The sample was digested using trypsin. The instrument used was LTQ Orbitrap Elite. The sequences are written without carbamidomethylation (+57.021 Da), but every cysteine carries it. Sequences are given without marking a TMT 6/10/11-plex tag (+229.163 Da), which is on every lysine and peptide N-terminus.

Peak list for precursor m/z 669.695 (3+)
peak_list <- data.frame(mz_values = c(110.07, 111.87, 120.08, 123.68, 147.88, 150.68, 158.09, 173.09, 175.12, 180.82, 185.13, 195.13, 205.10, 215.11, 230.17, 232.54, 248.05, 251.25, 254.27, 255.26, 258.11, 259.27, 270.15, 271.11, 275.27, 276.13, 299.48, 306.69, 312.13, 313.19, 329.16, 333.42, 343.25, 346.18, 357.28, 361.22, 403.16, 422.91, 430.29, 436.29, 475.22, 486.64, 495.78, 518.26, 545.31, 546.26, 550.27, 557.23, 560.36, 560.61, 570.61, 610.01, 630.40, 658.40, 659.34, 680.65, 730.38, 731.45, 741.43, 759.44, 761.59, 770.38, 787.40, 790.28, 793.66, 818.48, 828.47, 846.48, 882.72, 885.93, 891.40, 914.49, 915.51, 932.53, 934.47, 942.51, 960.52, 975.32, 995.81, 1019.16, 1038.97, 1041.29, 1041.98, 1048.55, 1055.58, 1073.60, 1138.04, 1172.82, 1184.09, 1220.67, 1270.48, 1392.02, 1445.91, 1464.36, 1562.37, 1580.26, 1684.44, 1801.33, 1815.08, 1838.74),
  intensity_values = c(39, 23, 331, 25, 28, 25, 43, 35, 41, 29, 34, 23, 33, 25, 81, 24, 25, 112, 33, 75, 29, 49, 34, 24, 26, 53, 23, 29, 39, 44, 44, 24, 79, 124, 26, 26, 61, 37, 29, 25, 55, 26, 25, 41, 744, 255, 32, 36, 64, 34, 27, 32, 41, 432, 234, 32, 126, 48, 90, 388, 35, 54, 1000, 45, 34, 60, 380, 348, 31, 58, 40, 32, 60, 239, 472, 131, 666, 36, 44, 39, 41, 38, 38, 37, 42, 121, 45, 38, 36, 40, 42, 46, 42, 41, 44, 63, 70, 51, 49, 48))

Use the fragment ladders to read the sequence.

Since the precursor at m/z 669.695 has charge 3+, its neutral mass is 2006.063 Da.

Reading from the C-terminal end, the y series starts at water plus a proton (19.018):
y1 175.12: +156.10 = R
y3 346.18: +171.06 = perhaps G + N (order unknown)
y4 475.22: +129.04 = E
y5 546.26: +71.04 = A
y6 659.34: +113.08 = L/I
y7 730.38: +71.04 = A
y8 787.40: +57.02 = G
y9 934.47: +147.07 = F
What remains between the final y ion and the whole peptide (MH+)? 1072.60 = residues left unassigned

b ladder from the N-terminus, baseline proton = 1.007:
b1 343.25: +342.24 = L/I with the terminal +229.16
b2 430.29: +87.04 = S
b3 545.31: +115.02 = D
b4 658.40: +113.09 = L/I
b5 759.44: +101.04 = T
b6 846.48: +87.04 = S
b7 960.52: +114.04 = N
b8 1073.60: +113.08 = L/I
b9 1220.67: +147.07 = F

So far the sequence reads LSDLTSNLFGALAE<gap 171.06>R, with masses in place of the unread parts. L is written for L/I.

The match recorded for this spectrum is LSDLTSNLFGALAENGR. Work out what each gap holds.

The gap of 171.06 is NG, calculated 171.064.
Calculated mass 2006.064 Da; observed 2006.063 Da.

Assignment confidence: 99%
Fragment annotation:
* 175.12 = y1
* 346.18 = y3
* 475.22 = y4
* 546.26 = y5
* 659.34 = y6
* 730.38 = y7
* 787.40 = y8
* 934.47 = y9
* 343.25 = b1
* 430.29 = b2
* 545.31 = b3
* 658.40 = b4
* 759.44 = b5
* 846.48 = b6
* 960.52 = b7
* 1073.60 = b8
* 1220.67 = b9
* 158.09 = y1-NH3
* 215.11 = y2-NH3
* 329.16 = y3-NH3
* 770.38 = y8-NH3
* 741.43 = b5-H2O
* 828.47 = b6-H2O
* 942.51 = b7-H2O
* 1055.58 = b8-H2O
* 630.40 = a4
* 731.45 = a5
* 818.48 = a6
* 932.53 = a7
* 185.13 = internal AL
* 205.10 = internal FG
* 276.13 = internal FGA
* 313.19 = internal GALA
* 120.08 = F immonium
* 230.17 = tag ion